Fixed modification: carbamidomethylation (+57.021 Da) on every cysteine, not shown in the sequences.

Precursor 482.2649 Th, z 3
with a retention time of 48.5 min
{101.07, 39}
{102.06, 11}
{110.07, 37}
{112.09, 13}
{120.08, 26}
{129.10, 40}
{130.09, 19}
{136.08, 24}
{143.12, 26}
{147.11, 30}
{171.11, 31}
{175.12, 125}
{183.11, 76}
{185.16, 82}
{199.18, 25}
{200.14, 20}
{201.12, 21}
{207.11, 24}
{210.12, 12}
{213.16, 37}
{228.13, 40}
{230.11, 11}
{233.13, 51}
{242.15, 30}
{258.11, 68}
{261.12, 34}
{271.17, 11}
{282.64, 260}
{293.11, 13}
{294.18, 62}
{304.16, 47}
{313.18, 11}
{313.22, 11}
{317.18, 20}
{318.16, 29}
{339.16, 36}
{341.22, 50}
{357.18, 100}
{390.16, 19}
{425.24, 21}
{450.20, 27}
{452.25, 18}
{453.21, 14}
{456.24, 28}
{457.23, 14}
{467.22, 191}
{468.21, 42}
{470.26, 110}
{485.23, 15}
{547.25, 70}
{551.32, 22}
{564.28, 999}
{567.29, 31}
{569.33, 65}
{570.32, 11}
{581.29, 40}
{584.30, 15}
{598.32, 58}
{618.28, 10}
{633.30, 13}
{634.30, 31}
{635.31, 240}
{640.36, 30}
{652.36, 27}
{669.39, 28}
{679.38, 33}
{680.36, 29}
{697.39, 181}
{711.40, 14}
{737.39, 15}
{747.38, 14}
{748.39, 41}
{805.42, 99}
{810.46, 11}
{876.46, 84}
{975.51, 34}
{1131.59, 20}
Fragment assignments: 175.12 [y1+ +R], 304.16 [y2+ +E], 467.22 [y3+ +Y], 564.28 [y4+ +P], 282.64 [y4++], 635.31 [y5+ +A], 318.16 [y5++], 805.42 [y7+ +GL], 876.46 [y8+ +A], 213.16 [b2+ +IV], 341.22 [b3+ +Q], 470.26 [b4+ +E], 569.33 [b5+ +V], 640.36 [b6+ +A], 697.39 [b7+ +G], 450.20 [y3-NH3+], 547.25 [y4-NH3+], 618.28 [y5-NH3+], 452.25 [b4-H2O+], 551.32 [b5-H2O+], 679.38 [b7-H2O+], 680.36 [b7-NH3+], 185.16 [a2+], 313.22 [a3+], 143.12 [int. VA-CO], 171.11 [int. VA], 200.14 [int. VQ-CO], 228.13 [int. VQ], 230.11 [int. QE-CO], 233.13 [int. PY-CO], 242.15 [int. AGL], 258.11 [int. QE], 261.12 [int. PY], 293.11 [int. YE], 313.18 [int. AGLA], 339.16 [int. VQE-H2O], 357.18 [int. VQE], 390.16 [int. PYE], 456.24 [int. VQEV], 101.07 [Imm-Q], 102.06 [Imm-E], 112.09 [Imm-R-NH3], 136.08 [Imm-Y]
Peptide candidates:
- IVQEVAGLAPYER, very strong
PTMs: none | Chemical formula: C65H105N17O20 | Mass error: +0.5 ppm | Bond coverage: 11 of 12 | Protein: 60S ribosomal protein L36 (SMACR_04580, A0A8S9A4U4) | Protein positions: 45-57 | Protein's organism: Sordaria macrospora | Observed mass: 1443.773 Da | Order not fixed by the main ion series: I1-V2

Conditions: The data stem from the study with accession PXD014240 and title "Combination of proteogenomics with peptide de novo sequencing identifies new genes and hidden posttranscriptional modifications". The sample was sourced from Sordaria macrospora. Conditions of this sample: strain: R19027 (wild type); genotype: wild type; genome: PRJNA391581; material: mycelium; time: 7 days; medium: BMM liquid medium; method: trypsin digestion, pH 8. For digestion, trypsin was used.